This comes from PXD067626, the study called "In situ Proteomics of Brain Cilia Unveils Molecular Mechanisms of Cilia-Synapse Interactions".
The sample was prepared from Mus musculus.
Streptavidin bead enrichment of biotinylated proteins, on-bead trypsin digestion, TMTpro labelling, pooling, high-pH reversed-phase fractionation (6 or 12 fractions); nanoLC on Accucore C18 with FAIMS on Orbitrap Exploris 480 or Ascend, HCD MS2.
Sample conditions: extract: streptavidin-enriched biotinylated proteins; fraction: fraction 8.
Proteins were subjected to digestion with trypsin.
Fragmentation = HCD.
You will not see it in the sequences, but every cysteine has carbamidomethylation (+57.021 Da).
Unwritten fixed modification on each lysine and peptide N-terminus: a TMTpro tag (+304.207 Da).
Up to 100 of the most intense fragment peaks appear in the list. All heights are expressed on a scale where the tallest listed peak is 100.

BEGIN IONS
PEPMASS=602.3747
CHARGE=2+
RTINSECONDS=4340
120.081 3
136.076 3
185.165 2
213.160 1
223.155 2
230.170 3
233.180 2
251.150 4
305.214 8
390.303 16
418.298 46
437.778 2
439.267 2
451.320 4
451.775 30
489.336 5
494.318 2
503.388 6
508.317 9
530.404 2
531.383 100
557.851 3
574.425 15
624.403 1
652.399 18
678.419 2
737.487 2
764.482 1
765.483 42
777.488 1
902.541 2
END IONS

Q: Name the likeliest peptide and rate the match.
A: IAYIHLVA (prob. 99%)

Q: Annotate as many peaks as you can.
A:
* 136.076 = imm(Y)
* 185.165 = int LV-28
* 213.160 = int LV
* 223.155 = int IH-28
* 251.150 = int IH
* 305.214 = whole tag
* 390.303 = a1
* 418.298 = b1
* 439.267 = y4
* 451.775 = b5^2+
* 489.336 = b2
* 508.317 = b6^2+
* 557.851 = b7^2+
* 624.403 = a3
* 652.399 = b3
* 737.487 = a4
* 765.483 = b4
* 902.541 = b5

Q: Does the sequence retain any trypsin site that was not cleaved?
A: None present.